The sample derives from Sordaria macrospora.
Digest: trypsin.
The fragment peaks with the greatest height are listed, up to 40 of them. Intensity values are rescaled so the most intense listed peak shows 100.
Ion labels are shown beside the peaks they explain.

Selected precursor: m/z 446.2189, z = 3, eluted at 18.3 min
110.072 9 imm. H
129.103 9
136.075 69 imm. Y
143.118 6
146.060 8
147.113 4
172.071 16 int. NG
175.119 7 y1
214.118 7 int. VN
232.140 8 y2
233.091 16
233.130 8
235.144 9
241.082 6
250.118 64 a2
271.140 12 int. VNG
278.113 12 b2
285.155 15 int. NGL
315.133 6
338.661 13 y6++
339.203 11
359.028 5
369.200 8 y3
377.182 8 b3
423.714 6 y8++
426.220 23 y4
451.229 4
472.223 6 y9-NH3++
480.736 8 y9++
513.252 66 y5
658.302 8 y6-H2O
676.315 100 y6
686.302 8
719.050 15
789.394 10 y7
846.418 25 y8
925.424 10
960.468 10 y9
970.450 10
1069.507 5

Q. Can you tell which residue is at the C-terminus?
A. Arginine [R].

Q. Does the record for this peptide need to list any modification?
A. Modifications to report: none.

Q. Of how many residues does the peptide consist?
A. 12 residues.

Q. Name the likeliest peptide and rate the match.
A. NYVNGLYSGHGR
Estimated confidence: confident, 99%

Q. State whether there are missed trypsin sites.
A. It has none.